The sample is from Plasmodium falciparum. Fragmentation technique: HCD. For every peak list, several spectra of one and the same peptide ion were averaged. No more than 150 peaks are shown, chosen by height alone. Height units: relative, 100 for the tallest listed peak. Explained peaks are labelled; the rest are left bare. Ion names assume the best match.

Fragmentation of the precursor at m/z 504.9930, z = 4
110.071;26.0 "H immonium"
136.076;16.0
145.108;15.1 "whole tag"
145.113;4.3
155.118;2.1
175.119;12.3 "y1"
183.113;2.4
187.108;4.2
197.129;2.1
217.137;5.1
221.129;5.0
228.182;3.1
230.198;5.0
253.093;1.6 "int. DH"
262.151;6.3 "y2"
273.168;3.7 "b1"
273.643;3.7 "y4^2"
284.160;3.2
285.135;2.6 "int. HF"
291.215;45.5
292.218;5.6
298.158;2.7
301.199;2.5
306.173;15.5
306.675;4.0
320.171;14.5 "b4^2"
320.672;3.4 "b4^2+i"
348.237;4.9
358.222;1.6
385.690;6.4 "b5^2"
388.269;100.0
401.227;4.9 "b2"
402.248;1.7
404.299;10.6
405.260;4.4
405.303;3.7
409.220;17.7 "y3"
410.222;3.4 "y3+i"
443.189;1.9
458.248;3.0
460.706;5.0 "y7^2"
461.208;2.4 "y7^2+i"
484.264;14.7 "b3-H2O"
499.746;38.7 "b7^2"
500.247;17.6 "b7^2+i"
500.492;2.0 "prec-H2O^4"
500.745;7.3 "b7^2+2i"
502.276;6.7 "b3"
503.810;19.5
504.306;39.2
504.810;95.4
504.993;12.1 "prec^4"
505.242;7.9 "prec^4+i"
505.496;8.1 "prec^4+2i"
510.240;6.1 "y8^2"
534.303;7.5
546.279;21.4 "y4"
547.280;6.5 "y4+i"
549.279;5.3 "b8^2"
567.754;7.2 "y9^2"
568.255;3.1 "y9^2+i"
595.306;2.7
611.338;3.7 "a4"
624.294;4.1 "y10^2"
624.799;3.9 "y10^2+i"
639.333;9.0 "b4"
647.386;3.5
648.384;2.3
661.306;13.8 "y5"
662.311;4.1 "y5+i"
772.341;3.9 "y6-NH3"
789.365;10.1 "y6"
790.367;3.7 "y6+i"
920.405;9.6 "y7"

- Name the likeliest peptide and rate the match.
  (+144.10)-QQTHMLDVMQDHFSR - 0.99